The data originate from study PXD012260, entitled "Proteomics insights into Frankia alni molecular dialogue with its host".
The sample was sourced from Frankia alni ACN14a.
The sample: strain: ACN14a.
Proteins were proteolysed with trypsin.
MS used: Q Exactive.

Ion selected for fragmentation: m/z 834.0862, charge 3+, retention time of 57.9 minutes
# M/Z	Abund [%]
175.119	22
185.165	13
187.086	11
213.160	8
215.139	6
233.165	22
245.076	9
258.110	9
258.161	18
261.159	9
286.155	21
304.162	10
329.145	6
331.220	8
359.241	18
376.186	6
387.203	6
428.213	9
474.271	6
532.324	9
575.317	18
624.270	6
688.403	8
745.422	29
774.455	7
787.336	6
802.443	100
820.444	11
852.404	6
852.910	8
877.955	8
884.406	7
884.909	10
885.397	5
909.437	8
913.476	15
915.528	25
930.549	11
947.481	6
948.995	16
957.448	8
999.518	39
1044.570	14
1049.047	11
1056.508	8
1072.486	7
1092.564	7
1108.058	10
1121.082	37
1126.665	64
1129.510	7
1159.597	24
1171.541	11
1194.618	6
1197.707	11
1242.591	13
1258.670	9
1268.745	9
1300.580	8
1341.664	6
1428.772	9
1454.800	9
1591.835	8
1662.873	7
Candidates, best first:
1. VWTGADAHAYGLVDELGGLTDALR | 99%
Modified residues: none
Molecular formula: C111H170N30O36
Monoisotopic mass: 2499.2394 Da
Error: -1.1 ppm
Explained intensity: 49%
Cleavages seen: 17 of 23
Source protein: Endopeptidase IV (Protease IV, signal peptide peptidase) (sppA, Q0RCG7)
Residues: 610-633
Taxon: Frankia alni
Measured neutral mass: 2499.237 Da
Stretches of unproven order: V1-W2, G4-H8, A22-L23
Fragment ions: 175.119 is y1; 185.165 is LV-28 internal; 213.160 is LV internal; 215.139 is LT internal; 245.076 is DE internal; 258.110 is ADA internal; 258.161 is a2; 286.155 is b2; 359.241 is y3; 387.203 is b3; 474.271 is y4; 575.317 is y5; 688.403 is y6; 745.422 is y7; 802.443 is y8; 915.528 is y9; 1044.570 is y10; 1072.486 is b10; 1108.058 is y22^2+; 1129.510 is b11; 1159.597 is y11; 1242.591 is b12; 1258.670 is y12; 1341.664 is b13; 1428.772 is y14; 1591.835 is y15; 1662.873 is y16